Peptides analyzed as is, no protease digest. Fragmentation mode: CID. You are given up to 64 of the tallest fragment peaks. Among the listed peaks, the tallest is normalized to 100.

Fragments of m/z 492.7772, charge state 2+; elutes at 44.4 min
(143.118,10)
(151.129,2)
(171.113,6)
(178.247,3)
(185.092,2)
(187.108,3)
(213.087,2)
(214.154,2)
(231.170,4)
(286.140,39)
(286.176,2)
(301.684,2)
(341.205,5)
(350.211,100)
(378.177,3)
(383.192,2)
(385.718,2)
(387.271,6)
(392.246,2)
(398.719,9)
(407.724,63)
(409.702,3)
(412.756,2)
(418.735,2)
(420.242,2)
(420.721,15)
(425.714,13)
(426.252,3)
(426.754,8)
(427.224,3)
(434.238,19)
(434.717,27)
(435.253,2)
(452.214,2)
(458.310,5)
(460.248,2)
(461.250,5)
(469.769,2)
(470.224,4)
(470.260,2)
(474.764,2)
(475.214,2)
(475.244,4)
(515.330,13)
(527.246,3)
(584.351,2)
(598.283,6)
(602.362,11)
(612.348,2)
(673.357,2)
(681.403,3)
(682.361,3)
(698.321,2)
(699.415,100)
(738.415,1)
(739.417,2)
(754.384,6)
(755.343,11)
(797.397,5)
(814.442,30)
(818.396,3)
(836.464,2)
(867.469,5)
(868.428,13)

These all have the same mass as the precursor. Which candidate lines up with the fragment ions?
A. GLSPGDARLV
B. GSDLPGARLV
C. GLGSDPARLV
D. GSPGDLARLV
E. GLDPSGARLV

Answer: E

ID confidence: 0.99
Assigned peaks: y2 at 231.170, y3 at 387.271, y4 at 458.310, y5 at 515.330, y6 at 602.362, y6++ at 301.684, y7 at 699.415, y7++ at 350.211, y8 at 814.442, y8++ at 407.724, b2 at 171.113, b3 at 286.140, b4 at 383.192, b5 at 470.224, b6 at 527.246, b7 at 598.283, b8 at 754.384, b9 at 867.469, b9++ at 434.238, y6-H2O at 584.351, y7-H2O at 681.403, y7-H2O++ at 341.205, y8-H2O++ at 398.719, b5-H2O at 452.214, a2 at 143.118, PS internal at 185.092, DP internal at 213.087